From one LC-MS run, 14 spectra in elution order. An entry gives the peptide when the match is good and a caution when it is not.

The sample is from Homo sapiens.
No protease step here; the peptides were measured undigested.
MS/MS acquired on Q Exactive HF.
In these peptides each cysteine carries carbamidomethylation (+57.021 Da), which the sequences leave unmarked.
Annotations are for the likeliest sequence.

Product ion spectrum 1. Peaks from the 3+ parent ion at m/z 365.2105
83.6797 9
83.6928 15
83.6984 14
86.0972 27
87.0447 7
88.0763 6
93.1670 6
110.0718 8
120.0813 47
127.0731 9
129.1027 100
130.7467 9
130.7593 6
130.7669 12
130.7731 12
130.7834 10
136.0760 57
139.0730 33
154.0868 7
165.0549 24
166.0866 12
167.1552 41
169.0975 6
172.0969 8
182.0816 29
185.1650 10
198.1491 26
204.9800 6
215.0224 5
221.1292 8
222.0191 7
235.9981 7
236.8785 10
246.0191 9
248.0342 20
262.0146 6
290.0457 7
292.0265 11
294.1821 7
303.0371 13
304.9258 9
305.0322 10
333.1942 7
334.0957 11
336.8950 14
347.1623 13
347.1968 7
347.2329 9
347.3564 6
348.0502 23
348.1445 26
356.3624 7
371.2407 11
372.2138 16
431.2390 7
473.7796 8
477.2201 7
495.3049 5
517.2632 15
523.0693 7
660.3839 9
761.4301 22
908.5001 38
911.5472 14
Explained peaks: {"y1+ +F": 166.0866, "y2+ +K": 294.1821, "y3+ +H": 431.2390, "y5+ +KT": 660.3839, "y6+ +T": 761.4301, "y7+ +F": 908.5001, "b3+ +GKF": 333.1942, "y6-H2O++": 372.2138, "b2-NH3+": 169.0975, "imm H": 110.0718, "imm F": 120.0813}
Proposed sequence: GKFTKTHKF (prob. 99%)
Mods: none | Cleavages seen: 6 of 8 | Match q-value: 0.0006 | Neutral mass: 1092.610 Da

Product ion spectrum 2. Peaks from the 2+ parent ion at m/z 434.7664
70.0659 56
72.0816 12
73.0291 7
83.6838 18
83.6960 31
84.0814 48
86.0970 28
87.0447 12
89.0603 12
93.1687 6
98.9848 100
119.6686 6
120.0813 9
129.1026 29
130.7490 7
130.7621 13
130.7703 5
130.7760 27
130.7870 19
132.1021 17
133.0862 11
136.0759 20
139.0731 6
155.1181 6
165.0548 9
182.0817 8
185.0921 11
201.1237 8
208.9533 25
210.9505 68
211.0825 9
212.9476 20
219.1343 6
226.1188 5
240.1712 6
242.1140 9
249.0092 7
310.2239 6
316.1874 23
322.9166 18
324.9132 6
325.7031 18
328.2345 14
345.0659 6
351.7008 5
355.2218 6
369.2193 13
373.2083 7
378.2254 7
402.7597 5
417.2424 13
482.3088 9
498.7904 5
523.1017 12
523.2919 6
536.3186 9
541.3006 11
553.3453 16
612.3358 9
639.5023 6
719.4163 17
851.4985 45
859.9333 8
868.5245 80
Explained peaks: {"y1+ +L": 132.1021, "y2+ +S": 219.1343, "y3+ +P": 316.1874, "y4+ +G": 373.2083, "y6+ +PA": 541.3006, "y7+ +A": 612.3358, "b3+ +KKA": 328.2345, "b6+ +PAG": 553.3453, "b7++ +P": 325.7031, "b8++ +S": 369.2193, "y2-H2O+": 201.1237, "y6-H2O+": 523.2919, "b2-NH3+": 240.1712, "b3-H2O+": 310.2239, "b6-NH3+": 536.3186, "b8-H2O+": 719.4163, "parent+": 868.5245, "PAG internal": 226.1188, "GPS internal": 242.1140, "imm P": 70.0659, "imm K-NH3": 84.0814, "imm L/I": 86.0970}
Proposed sequence: KKAPAGPSL (prob. 99%)
Mods: none | Cleavages seen: 6 of 8 | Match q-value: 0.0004 | Neutral mass: 867.518 Da

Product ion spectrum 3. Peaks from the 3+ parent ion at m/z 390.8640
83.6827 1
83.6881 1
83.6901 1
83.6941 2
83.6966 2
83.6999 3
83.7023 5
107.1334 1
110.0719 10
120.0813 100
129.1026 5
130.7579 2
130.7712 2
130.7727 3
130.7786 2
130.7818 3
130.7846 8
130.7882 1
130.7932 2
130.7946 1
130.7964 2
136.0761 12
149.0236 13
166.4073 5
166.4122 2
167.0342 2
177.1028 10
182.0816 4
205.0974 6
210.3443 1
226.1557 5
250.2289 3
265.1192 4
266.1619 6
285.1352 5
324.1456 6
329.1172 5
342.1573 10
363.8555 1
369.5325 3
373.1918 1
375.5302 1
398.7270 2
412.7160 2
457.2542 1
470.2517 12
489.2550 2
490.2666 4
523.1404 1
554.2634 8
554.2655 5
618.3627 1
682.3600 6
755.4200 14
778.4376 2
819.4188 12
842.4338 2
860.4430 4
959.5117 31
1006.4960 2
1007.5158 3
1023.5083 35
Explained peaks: {"y1+ +Y": 182.0816, "y2+ +M[+15.9949]": 329.1172, "y4+ +PK": 554.2634, "y5+ +K": 682.3600, "y6+ +H": 819.4188, "y8+ +GF": 1023.5083, "b2+ +FG": 205.0974, "y2-CH4SO+": 265.1192, "y4-CH4SO+": 490.2666, "y5-CH4SO+": 618.3627, "y6-CH4SO+": 755.4200, "y8-CH4SO+": 959.5117, "a2+": 177.1028, "parent-CH4SO+++": 369.5325, "KP internal": 226.1557, "HK internal": 266.1619, "FH internal": 285.1352, "GFH internal": 342.1573, "PKM[+15.9949] internal": 373.1918, "GFHK internal": 470.2517, "imm H": 110.0719, "imm F": 120.0813, "imm Y": 136.0761}
Proposed sequence: FGFHKPKM[+15.9949]Y (prob. 99%)
Mods: oxidation on M8 | Cleavages seen: 7 of 8 | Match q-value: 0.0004 | Neutral mass: 1169.570 Da

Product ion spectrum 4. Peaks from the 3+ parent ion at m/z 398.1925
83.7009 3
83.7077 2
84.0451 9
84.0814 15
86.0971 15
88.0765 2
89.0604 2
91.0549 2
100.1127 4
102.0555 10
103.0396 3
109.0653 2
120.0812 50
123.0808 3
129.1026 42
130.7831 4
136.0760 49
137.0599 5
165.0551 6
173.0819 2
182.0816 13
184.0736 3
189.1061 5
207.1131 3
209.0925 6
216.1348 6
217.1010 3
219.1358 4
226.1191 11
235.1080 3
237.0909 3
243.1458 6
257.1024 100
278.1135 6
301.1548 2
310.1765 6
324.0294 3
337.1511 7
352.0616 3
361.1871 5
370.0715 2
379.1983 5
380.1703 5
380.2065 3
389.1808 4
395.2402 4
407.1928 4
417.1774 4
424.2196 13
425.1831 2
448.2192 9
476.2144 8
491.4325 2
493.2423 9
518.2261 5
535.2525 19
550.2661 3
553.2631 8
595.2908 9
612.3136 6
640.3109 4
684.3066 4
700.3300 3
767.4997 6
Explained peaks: {"y1+ +Y": 182.0816, "y2+ +K": 310.1765, "y3+ +N": 424.2196, "y4+ +E": 553.2631, "y5+ +F": 700.3300, "b2+ +SK": 216.1348, "b3+ +Y": 379.1983, "b4+ +N": 493.2423, "b5+ +F": 640.3109, "y3-NH3+": 407.1928, "y4-H2O+": 535.2525, "b3-H2O+": 361.1871, "b4-NH3+": 476.2144, "a5+": 612.3136, "YNF internal": 425.1831, "imm E-H2O": 84.0451, "imm K-NH3": 84.0814, "imm E": 102.0555, "imm F": 120.0812, "imm Y": 136.0760}
Proposed sequence: SKYNFENKY (prob. 99%)
Mods: none | Cleavages seen: 7 of 8 | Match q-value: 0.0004 | Neutral mass: 1191.556 Da

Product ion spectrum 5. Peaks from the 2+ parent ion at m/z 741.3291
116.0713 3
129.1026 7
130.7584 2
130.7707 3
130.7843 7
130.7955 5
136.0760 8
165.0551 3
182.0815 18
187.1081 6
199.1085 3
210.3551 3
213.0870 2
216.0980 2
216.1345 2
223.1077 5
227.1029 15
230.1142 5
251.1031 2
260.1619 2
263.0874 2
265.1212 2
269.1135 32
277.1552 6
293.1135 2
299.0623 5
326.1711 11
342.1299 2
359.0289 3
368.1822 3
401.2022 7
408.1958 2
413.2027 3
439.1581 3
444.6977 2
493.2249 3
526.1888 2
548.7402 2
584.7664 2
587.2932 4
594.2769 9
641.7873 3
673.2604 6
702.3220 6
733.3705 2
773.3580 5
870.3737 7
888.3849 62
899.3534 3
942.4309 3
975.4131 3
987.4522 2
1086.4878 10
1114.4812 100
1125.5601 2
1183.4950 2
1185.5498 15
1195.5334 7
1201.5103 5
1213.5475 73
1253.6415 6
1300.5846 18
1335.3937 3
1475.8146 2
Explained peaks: {"y1+ +Y": 182.0815, "y2+ +S": 269.1135, "y3+ +V": 368.1822, "y5+ +PE": 594.2769, "b2+ +SK": 216.1345, "b5+ +FSH": 587.2932, "b6+ +D": 702.3220, "b7+ +A": 773.3580, "b8+ +D": 888.3849, "b8++": 444.6977, "b9++ +P": 493.2249, "b10+ +E": 1114.4812, "b11+ +V": 1213.5475, "b12+ +S": 1300.5846, "y2-H2O+": 251.1031, "b2-NH3+": 199.1085, "b8-H2O+": 870.3737, "b10-H2O++": 548.7402, "b11-H2O+": 1195.5334, "b12-H2O++": 641.7873, "a10+": 1086.4878, "a11+": 1185.5498, "VS internal": 187.1081, "DP internal": 213.0870, "PE internal": 227.1029, "PEV internal": 326.1711, "DPE internal": 342.1299, "PEVS internal": 413.2027, "HDAD internal": 439.1581, "imm Y": 136.0760}
Proposed sequence: SKFSHDADPEVSY (prob. 99%)
Mods: none | Cleavages seen: 9 of 12 | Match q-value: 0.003 | Neutral mass: 1480.644 Da

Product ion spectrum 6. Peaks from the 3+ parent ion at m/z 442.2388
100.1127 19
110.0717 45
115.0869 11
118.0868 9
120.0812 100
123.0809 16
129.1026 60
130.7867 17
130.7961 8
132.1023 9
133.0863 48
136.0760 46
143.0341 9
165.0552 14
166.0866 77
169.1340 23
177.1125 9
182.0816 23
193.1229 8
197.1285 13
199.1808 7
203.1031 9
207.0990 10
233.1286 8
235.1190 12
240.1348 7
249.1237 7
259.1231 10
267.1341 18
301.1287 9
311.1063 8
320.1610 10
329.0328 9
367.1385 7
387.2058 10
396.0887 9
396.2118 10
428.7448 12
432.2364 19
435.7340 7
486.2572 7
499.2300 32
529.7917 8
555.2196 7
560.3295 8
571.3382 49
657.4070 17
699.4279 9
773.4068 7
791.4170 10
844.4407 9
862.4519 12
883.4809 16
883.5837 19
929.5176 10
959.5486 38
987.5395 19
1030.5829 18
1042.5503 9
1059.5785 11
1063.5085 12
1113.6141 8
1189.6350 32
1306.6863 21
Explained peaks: {"y1+ +F": 166.0866, "y2+ +T": 267.1341, "b3+ +RQF": 432.2364, "b4+ +K": 560.3295, "b7+ +SGS": 791.4170, "b7++": 396.2118, "b9+ +PV": 987.5395, "b10++ +A": 529.7917, "y2-H2O+": 249.1237, "y3-H2O+": 320.1610, "b7-H2O+": 773.4068, "b7-H2O++": 387.2058, "b8-H2O++": 435.7340, "a9+": 959.5486, "imm F": 120.0812}
Proposed sequence: RQFKSGSPVATF (prob. 99%)
Mods: none | Cleavages seen: 6 of 11 | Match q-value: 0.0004 | Neutral mass: 1323.695 Da
Probable second peptide in the scan: HPYTEKPRLW (3+), giving b2+ 235.1190, b4+ 499.2300, y4+ 571.3382, y5+ 699.4279, y7+ 929.5176, y9+ 1189.6350

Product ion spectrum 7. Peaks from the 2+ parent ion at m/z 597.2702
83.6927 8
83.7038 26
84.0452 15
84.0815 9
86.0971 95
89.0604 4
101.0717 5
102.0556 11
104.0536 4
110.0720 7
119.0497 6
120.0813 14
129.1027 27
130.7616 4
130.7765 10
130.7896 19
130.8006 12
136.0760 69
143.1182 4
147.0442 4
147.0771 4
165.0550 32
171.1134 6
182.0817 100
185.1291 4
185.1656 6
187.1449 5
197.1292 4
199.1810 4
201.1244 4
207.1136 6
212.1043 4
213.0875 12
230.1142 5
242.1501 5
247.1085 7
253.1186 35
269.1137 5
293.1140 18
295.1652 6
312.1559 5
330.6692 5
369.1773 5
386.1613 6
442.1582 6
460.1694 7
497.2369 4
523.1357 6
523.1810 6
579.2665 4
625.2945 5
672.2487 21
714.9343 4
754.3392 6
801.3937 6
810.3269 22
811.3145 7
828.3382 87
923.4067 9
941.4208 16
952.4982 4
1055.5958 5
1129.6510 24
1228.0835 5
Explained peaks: {"y1+ +Y": 182.0817, "y2+ +A": 253.1186, "b2+ +QT": 230.1142, "b4+ +DD": 460.1694, "b6+ +PD": 672.2487, "b8+ +VG": 828.3382, "b9+ +L": 941.4208, "b2-H2O+": 212.1043, "b2-NH3+": 213.0875, "b4-H2O+": 442.1582, "b8-H2O+": 810.3269, "b8-NH3+": 811.3145, "b9-H2O+": 923.4067, "a1+": 101.0717, "GL-CO internal": 143.1182, "GL internal": 171.1134, "LA internal": 185.1291, "GLA internal": 242.1501, "PDV internal": 312.1559, "PDVG internal": 369.1773, "imm Q-NH3": 84.0452, "imm L/I": 86.0971, "imm Y": 136.0760}
Proposed sequence: QTDDPDVGLAY (prob. 99%)
Mods: none | Cleavages seen: 6 of 10 | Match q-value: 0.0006 | Neutral mass: 1192.526 Da

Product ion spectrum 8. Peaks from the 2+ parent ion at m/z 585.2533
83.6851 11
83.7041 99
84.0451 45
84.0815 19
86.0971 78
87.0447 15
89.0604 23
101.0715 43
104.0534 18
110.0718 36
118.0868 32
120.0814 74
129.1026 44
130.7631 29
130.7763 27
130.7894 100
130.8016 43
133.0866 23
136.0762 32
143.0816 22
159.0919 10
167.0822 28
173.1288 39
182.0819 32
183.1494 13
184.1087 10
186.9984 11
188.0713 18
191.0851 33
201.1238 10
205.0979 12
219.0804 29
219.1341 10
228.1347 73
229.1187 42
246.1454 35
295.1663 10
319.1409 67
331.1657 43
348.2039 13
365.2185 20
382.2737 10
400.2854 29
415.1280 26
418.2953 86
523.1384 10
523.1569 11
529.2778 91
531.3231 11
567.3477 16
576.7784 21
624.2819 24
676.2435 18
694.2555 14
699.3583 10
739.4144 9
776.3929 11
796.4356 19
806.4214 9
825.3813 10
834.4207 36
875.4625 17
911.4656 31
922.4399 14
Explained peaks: {"y1+ +V": 118.0868, "y2+ +Q": 246.1454, "b2+ +SM": 219.0804, "b6+": 694.2555, "y2-H2O+": 228.1347, "y2-NH3+": 229.1187, "b6-H2O+": 676.2435, "a2+": 191.0851, "imm Q-NH3": 84.0451, "imm L/I": 86.0971, "imm Q": 101.0715, "imm M": 104.0534}
Proposed sequence: SMIDCSMVQV (prob. 90%)
Mods: only the fixed ones | Cleavages seen: 4 of 9 | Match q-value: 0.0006 | Neutral mass: 1168.492 Da
Probable second peptide in the scan: QMDGPLPLHY (2+), giving y1+ 182.0819, y2+ 319.1409, y4+ 529.2778, y6+ 739.4144, y7+ 796.4356, y8+ 911.4656

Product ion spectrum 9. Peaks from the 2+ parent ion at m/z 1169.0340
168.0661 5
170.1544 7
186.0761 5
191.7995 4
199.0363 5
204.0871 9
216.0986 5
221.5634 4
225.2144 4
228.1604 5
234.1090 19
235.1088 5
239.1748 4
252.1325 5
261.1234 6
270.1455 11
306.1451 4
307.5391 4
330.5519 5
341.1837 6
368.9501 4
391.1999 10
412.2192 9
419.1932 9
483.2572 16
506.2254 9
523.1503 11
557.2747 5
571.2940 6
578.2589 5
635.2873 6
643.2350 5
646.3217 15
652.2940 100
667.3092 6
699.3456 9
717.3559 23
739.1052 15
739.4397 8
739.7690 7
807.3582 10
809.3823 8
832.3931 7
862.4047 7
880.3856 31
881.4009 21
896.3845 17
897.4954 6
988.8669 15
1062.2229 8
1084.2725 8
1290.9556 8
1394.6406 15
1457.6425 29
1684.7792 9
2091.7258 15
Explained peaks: {"y2+ +SQ": 234.1090, "y6+": 652.2940, "y8+ +PM": 880.3856, "y13+": 1457.6425, "b2+ +YA": 235.1088, "b6+": 667.3092, "b8+ +AA": 809.3823, "y2-H2O+": 216.0986, "b9-H2O+": 862.4047, "PAT-H2O internal": 252.1325, "PAT internal": 270.1455, "PATA internal": 341.1837, "PATAA internal": 412.2192, "PTGY internal": 419.1932, "PATAAA internal": 483.2572, "PTGYS internal": 506.2254}
Proposed sequence: YAYPATAAAPM[+15.9949]IGYPMPTGYSQ (prob. 55%); alternatively YAYPATAAAPMIGYPM[+15.9949]PTGYSQ (prob. 35%)
Localization is not certain.
Neutral mass: 2336.053 Da

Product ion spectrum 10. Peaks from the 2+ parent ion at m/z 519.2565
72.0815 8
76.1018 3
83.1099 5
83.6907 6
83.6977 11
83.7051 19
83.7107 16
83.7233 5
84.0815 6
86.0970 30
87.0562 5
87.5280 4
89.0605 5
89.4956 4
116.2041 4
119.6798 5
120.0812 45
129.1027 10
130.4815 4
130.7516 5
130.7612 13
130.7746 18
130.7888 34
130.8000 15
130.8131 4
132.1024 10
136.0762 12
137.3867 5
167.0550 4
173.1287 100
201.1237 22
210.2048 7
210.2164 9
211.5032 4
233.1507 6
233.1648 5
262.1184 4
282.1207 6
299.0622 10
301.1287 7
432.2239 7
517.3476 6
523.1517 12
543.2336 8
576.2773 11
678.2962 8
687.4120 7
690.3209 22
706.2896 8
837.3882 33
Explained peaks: {"y1+ +L": 132.1024, "y3+ +HY": 432.2239, "y5+ +GS": 576.2773, "y6+ +N": 690.3209, "y7+ +F": 837.3882, "b2+ +SL": 201.1237, "a2+": 173.1287, "FN internal": 262.1184, "GSH internal": 282.1207, "HY internal": 301.1287, "imm L/I": 86.0970, "imm N": 87.0562, "imm F": 120.0812, "imm Y": 136.0762}
Proposed sequence: SLFNGSHYL (prob. 99%)
Mods: none | Cleavages seen: 5 of 8 | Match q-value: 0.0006 | Neutral mass: 1036.498 Da

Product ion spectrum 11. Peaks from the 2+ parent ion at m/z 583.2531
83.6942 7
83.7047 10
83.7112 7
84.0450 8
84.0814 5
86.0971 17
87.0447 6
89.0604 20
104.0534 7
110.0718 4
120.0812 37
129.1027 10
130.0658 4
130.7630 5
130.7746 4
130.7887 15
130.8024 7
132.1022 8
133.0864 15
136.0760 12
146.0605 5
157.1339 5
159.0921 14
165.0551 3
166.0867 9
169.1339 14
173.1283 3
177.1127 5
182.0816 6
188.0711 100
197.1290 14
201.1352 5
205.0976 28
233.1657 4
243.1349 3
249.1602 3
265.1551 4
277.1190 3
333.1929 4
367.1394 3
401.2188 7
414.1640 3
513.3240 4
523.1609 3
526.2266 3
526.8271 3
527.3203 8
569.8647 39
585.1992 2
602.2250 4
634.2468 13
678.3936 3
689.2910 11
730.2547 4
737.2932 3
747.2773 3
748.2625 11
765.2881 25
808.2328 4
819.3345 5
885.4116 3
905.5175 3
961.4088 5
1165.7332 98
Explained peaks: {"y1+ +W": 205.0976, "y3+ +PV": 401.2188, "b6+": 634.2468, "b7+ +M": 765.2881, "b9+ +PV": 961.4088, "b7-H2O+": 747.2773, "b7-NH3+": 748.2625, "a7+": 737.2932, "imm M": 104.0534, "imm Y": 136.0760, "imm W": 159.0921}
Proposed sequence: YPDSNGMPVW (prob. 90%)
Mods: none | Cleavages seen: 3 of 9 | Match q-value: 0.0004 | Neutral mass: 1164.492 Da

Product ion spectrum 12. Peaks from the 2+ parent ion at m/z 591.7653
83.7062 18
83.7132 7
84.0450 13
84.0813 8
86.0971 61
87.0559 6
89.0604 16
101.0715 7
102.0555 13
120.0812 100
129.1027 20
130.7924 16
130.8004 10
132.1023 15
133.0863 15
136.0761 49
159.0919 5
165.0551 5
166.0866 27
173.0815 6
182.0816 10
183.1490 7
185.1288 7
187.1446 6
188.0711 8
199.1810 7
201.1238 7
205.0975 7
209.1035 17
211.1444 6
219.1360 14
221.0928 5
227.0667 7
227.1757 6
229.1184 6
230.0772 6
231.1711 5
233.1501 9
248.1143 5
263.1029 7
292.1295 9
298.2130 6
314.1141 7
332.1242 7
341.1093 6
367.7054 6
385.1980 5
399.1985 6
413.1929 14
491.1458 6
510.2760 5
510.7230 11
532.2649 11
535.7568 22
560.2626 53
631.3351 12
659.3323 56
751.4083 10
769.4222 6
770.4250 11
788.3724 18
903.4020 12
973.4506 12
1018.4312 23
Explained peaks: {"y1+ +F": 166.0866, "b2+ +HA": 209.1035, "b4+ +GF": 413.1929, "b5+ +F": 560.2626, "b6+ +V": 659.3323, "b7+ +E": 788.3724, "b8+ +D": 903.4020, "y2-NH3+": 263.1029, "b3-H2O+": 248.1143, "a4+": 385.1980, "a5+": 532.2649, "a6+": 631.3351, "imm E-H2O": 84.0450, "imm N": 87.0559, "imm E": 102.0555, "imm F": 120.0812}
Proposed sequence: HAGFFVEDNF (prob. 99%)
Mods: none | Cleavages seen: 7 of 9 | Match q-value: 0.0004 | Neutral mass: 1181.516 Da

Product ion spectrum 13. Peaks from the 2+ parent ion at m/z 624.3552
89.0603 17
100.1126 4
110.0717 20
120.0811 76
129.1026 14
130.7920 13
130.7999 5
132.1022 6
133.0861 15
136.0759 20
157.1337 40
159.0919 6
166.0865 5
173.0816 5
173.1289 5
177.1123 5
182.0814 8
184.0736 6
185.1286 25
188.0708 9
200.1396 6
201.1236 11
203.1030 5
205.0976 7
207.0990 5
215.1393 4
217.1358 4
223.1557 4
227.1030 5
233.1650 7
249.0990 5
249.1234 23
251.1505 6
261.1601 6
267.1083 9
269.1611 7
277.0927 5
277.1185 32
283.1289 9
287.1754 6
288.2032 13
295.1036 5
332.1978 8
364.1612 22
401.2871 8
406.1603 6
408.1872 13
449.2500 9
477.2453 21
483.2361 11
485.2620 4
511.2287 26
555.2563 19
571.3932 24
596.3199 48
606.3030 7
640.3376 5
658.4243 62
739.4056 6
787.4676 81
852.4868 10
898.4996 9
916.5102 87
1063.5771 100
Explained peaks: {"y1+ +I": 132.1022, "y2+ +R": 288.2032, "y3+ +I": 401.2871, "y5+ +GL": 571.3932, "y6+ +S": 658.4243, "y7+ +E": 787.4676, "y8+ +E": 916.5102, "y9+ +F": 1063.5771, "b2+ +AL": 185.1286, "b3+ +F": 332.1978, "y8-H2O+": 898.4996, "a2+": 157.1337, "LF-CO internal": 233.1650, "FE-CO internal": 249.1234, "LF internal": 261.1601, "FE internal": 277.1185, "FEE internal": 406.1603, "imm F": 120.0811}
Proposed sequence: ALFEESGLIRI (prob. 99%)
Mods: none | Cleavages seen: 8 of 10 | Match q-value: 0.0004 | Neutral mass: 1246.696 Da

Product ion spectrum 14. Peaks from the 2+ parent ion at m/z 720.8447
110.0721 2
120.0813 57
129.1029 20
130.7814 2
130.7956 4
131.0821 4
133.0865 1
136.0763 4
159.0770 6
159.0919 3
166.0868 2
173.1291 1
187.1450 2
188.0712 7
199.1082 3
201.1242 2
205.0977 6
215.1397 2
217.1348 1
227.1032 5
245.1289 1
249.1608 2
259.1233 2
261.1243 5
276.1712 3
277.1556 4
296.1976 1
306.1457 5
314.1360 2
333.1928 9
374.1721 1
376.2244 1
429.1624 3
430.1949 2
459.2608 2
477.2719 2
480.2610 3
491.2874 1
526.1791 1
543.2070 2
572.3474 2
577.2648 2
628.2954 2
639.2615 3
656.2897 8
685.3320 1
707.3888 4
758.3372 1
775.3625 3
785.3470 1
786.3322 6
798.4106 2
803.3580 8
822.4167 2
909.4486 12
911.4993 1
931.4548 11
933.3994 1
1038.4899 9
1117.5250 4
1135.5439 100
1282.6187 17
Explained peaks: {"y1+ +W": 205.0977, "y2+ +K": 333.1928, "y3+ +F": 480.2610, "y5+ +NL": 707.3888, "y6+ +D": 822.4167, "y7+ +S": 909.4486, "y8+ +E": 1038.4899, "y9+ +P": 1135.5439, "y10+ +F": 1282.6187, "b2+ +SA": 159.0770, "b3+ +F": 306.1457, "y9-H2O+": 1117.5250, "a2+": 131.0821, "PE-CO internal": 199.1082, "FP-CO internal": 217.1348, "PE internal": 227.1032, "FP internal": 245.1289, "FK internal": 276.1712, "PES internal": 314.1360, "FPE internal": 374.1721, "PESD internal": 429.1624, "SDNL internal": 430.1949, "PESDN internal": 543.2070, "PESDNL internal": 656.2897, "imm F": 120.0813, "imm W": 159.0919}
Proposed sequence: SAFPESDNLFKW (prob. 99%)
Mods: none | Cleavages seen: 9 of 11 | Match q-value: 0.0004 | Neutral mass: 1439.675 Da